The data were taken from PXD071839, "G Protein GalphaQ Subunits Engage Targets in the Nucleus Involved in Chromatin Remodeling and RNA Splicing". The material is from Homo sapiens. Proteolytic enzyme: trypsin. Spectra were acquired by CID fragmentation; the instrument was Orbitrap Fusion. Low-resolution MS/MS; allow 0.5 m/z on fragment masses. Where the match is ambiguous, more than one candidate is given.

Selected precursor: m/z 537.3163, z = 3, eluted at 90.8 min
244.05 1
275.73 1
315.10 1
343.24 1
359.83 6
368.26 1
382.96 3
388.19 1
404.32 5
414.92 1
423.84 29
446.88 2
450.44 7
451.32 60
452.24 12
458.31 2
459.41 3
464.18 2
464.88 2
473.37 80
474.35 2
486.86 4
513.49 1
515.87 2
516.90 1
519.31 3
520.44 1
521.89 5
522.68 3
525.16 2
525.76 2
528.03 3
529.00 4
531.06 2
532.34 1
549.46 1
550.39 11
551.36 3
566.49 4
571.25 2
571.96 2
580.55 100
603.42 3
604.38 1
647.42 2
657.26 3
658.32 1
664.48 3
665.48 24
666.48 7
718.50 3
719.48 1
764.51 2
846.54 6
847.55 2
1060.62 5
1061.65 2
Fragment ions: y1 +K(+304.21) at 451.32, y2 +V at 550.39, y3 +D at 665.48, y4 +V at 764.51, y4^2 at 382.96, b1 +(+304.21)-V at 404.32, b3 +QA at 603.42, b4 +D at 718.50, b4^2 at 359.83, b5 +Q at 846.54, b5^2 at 423.84, b6^2 +V at 473.37, b7 +D at 1060.62, b8^2 +V at 580.55, y3-H2O at 647.42, b7-H2O^2 at 521.89, y1 M+1 at 452.24, y2 M+1 at 551.36, b3 M+1 at 604.38, y3 M+1 at 666.48, b4 M+1 at 719.48, b5 M+1 at 847.55
ID: (+304.21)-VQADQVDVK(+304.21)
ID confidence: 0.99
Alternative assignments: nothing close
Error: -3.8 ppm
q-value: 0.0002
Source protein: Protein AHNAK2 (AHNAK2, Q8IVF2)
Position in protein: 1057-1065
Protein's organism: Homo sapiens
Residues whose order the peaks leave open: Q2-A3